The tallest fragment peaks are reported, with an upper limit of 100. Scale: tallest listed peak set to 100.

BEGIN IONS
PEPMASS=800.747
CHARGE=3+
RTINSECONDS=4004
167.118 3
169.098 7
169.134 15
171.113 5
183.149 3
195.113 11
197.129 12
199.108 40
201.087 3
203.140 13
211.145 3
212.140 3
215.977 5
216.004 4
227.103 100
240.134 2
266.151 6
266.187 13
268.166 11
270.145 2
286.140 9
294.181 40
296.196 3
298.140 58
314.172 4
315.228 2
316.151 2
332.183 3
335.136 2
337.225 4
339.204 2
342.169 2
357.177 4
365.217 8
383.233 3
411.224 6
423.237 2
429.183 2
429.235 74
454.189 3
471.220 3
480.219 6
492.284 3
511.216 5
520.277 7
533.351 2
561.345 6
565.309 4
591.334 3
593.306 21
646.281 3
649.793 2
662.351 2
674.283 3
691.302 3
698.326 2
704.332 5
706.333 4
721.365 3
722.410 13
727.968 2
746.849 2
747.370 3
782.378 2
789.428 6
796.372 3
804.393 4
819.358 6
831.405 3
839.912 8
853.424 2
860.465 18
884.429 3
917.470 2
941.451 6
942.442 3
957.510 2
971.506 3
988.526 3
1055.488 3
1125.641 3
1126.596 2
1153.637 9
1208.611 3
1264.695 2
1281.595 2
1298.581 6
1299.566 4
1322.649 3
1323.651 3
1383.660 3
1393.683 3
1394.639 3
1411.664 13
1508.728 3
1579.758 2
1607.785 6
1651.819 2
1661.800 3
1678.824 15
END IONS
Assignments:
171.113,b2
203.140,y2
266.151,int(APP)
268.166,int(PVA)
286.140,b3
294.181,int(PPV)
298.140,int(PEA)
314.172,y3-H2O
332.183,y3
335.136,int(NGY)
357.177,b4
365.217,int(PVAP)
411.224,y4-H2O
429.235,y4
454.189,b5-NH3
471.220,b5
480.219,int(PTGSH)
511.216,b6-NH3
520.277,int(PPVPE)
593.306,int(PTGSHI)
649.793,b13(2+)
674.283,b7-NH3
691.302,b7
706.333,b14(2+)
722.410,y7
804.393,b16(2+)
819.358,b8
831.405,b17-NH3(2+)
839.912,b17(2+)
1298.581,b13
1383.660,a14
1394.639,b14-NH3
1411.664,b14
1508.728,b15
1607.785,b16
1661.800,b17-NH3
1678.824,b17
Rank 1: VADANGYQPTGSHIPVAPPVPEAI, 99%
Modifications: none; Elemental formula: C108H166N28O34; Calculated monoisotopic mass: 2399.2121 Da; Explained intensity: 50%; Bond coverage: 14 of 23; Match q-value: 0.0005; Organism: Hermetia illucens

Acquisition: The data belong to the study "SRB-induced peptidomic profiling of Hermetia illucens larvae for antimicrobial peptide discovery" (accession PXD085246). Sample: Hermetia illucens. The study looks for antimicrobial peptides that black soldier fly larvae make when challenged with the sulfate-reducing bacterium Desulfovibrio vulgaris. Fifth-instar larvae injected with D. vulgaris were compared with untreated control larvae by peptidomics, and upregulated peptides were screened as antimicrobial candidates. The peptides were measured without protease digestion. Precursors were fragmented using HCD; instrument: Q Exactive HF-X.